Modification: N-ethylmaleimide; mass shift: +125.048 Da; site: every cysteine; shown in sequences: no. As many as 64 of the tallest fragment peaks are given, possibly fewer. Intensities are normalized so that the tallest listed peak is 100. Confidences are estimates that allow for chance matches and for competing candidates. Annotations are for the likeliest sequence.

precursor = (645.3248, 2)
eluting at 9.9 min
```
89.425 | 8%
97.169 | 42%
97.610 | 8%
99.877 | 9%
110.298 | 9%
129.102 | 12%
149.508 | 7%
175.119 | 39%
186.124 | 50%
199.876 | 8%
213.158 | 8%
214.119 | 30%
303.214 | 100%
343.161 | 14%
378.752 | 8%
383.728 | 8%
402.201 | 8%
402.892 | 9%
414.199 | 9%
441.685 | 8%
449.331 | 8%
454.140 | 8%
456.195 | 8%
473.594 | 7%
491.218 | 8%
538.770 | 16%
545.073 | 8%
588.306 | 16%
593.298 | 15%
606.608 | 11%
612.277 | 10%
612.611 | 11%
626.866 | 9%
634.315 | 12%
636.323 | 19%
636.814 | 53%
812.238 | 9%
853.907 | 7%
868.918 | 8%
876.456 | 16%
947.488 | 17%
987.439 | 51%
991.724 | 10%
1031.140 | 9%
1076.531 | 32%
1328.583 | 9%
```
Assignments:
m/z 175.12: y1
m/z 186.12: a2
m/z 214.12: b2
m/z 303.21: y2
m/z 343.16: b3
m/z 414.20: b4
m/z 538.77: y9 2+
m/z 588.31: y10 2+
m/z 634.32: y5
m/z 636.32: parent-H2O 2+
m/z 636.81: parent-NH3 2+
m/z 876.46: y7
m/z 947.49: y8
m/z 987.44: b9
m/z 1076.53: y9
Candidates:
#1 NVEANKTDDKR, firm, 99%
Precursor error: -1.6 ppm
Cleavages seen: 7 of 10
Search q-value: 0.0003
Order not shown by the fragments: N5-K6, T7-D9

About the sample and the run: Biological source: Drosophila melanogaster. Sample details: strain: S2R+; material: cells; genotype: control knockdown (lacZ dsRNA). enzyme=trypsin. Fragmentation by HCD; spectra measured on Q Exactive Plus.